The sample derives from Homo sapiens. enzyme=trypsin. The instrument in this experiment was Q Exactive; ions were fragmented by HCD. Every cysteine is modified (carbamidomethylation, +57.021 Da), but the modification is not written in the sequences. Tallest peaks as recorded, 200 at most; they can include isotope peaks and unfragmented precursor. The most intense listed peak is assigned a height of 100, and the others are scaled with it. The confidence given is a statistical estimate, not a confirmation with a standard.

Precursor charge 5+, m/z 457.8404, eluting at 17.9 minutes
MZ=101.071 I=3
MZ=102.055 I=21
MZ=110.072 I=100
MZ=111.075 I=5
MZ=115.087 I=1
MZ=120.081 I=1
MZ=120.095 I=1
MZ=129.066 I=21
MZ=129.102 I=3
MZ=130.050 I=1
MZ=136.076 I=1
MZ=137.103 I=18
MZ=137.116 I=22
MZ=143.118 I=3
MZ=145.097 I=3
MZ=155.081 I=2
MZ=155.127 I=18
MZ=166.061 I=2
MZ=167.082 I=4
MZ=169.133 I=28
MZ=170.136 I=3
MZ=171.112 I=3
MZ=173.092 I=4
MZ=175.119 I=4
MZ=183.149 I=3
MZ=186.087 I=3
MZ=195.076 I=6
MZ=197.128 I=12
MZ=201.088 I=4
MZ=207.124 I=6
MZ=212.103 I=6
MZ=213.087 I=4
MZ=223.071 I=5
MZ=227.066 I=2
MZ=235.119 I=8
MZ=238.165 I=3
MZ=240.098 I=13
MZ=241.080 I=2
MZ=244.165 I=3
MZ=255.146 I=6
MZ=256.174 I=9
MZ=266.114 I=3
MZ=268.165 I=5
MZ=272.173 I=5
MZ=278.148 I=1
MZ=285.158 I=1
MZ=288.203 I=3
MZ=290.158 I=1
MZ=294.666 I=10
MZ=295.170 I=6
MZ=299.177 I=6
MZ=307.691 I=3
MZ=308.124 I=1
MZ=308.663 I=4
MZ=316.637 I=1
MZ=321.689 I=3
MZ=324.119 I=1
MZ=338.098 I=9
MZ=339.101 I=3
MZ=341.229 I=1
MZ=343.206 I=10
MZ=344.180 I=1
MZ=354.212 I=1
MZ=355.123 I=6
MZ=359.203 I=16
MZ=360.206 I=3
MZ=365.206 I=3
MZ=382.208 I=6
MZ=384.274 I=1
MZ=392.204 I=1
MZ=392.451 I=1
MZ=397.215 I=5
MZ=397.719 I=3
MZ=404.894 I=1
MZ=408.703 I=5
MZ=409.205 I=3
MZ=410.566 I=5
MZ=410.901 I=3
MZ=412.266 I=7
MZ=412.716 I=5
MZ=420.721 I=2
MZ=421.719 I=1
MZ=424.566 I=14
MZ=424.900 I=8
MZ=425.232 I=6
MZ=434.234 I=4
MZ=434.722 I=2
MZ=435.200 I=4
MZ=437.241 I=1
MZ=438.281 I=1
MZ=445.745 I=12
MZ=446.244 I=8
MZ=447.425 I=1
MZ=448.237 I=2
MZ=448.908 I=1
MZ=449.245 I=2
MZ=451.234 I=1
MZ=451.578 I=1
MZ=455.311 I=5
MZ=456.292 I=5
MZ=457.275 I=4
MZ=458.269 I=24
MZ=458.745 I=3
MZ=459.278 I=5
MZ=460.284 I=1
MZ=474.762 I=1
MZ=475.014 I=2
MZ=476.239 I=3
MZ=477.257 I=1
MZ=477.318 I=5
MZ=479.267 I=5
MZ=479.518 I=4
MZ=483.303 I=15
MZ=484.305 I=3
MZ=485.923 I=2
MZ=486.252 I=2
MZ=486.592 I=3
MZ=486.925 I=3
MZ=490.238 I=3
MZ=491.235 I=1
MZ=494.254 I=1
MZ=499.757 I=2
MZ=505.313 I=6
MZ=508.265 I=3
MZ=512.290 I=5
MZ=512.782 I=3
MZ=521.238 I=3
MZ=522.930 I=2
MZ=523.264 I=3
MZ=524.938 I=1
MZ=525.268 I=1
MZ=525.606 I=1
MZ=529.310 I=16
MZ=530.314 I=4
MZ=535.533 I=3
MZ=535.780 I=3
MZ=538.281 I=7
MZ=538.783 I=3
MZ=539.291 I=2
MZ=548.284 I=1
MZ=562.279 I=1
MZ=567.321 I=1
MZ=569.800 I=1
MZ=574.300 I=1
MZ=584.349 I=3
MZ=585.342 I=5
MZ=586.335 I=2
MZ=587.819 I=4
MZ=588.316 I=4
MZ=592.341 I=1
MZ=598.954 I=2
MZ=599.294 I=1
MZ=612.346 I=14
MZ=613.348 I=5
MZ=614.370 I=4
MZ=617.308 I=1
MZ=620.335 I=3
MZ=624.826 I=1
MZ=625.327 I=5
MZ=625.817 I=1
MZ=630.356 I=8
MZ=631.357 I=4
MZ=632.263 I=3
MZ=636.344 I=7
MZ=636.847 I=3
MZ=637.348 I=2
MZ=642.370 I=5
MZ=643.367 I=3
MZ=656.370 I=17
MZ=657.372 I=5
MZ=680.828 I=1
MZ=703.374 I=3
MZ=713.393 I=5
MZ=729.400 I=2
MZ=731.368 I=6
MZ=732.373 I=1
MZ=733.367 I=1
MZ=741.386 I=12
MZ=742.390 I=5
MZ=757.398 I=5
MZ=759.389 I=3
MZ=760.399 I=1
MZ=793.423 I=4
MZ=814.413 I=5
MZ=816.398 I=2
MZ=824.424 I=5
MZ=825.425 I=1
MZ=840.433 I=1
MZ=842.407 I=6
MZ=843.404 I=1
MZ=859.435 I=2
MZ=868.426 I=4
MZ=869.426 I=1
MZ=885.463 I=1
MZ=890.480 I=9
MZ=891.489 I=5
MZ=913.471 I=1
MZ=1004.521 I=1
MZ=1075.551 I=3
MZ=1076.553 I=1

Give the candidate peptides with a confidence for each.
#1 EQDQR(+10)PLHPVANPHAEISTK(+8) (confidence 0.99)

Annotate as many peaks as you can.
imm. Q = 101.071; a(1) = 102.055; imm. H = 110.072; imm. H+i = 111.075; y(1)-H2O = 137.116; y(1) = 155.127; y(2)-H2O = 238.165; b(2)-H2O = 240.098; b(2)-NH3 = 241.080; y(2) = 256.174; int(PVA) = 268.165; int(VAN) = 285.158; y(3) = 343.206; b(3)-H2O = 355.123; int(PVAN) = 382.208; y(7)^2 = 397.215; y(7)^2+i = 397.719; y(12)^3 = 424.566; y(12)^3+i = 424.900; y(12)^3+2i = 425.232; int(PHAE) = 435.200; y(4)-H2O = 438.281; y(8)^2 = 445.745; y(8)^2+i = 446.244; y(9)-NH3^2 = 494.254; int(QR(+10)PL) = 505.313; y(10)^2 = 538.281; y(10)^2+i = 538.783; int(PHAEI) = 548.284; y(5)-H2O = 567.321; y(11)^2 = 587.819; y(11)^2+i = 588.316; y(12)^2 = 636.344; y(12)^2+i = 636.847; y(12)^2+2i = 637.348; y(6) = 656.370; y(6)+i = 657.372; y(7) = 793.423; b(15)-NH3^2 = 842.407; b(7)-H2O = 859.435; y(8) = 890.480; y(8)+i = 891.489; y(9) = 1004.521; y(10) = 1075.551; y(10)+i = 1076.553